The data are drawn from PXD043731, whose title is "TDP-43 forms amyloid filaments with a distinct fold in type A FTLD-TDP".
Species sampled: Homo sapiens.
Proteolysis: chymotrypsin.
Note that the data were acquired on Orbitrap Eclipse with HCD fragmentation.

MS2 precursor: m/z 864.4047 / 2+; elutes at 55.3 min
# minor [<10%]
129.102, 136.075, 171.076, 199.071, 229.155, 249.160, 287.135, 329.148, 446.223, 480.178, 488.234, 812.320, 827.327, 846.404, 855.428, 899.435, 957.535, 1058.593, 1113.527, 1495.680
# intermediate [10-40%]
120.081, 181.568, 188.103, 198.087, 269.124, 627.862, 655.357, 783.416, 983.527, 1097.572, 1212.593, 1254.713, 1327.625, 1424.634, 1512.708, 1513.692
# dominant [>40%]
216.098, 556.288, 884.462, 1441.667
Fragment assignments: 329.148 y2+ +FY, 556.288 y4+ +RA, 655.357 y5+ +V, 783.416 y6+ +Q, 884.462 y7+ +T, 983.527 y8+ +V, 1097.572 y9+ +N, 1212.593 y10+ +D, 1327.625 y11+ +D, 1441.667 y12+ +N, 1512.708 y13+ +A, 216.098 b2+ +NT, 287.135 b3+ +A, 1424.634 y12-NH3+, 1495.680 y13-NH3+, 198.087 b2-H2O+, 199.071 b2-NH3+, 269.124 b3-H2O+, 188.103 a2+, 120.081 F immonium, 136.075 Y immonium
Sequences that fit: {"NTANDDNVTQVRAFY": "99%"}
Mods: none; Error: +2.2 ppm; Intensity explained: 73%; Cleavages seen: 11 of 14; Neutral mass: 1726.795 Da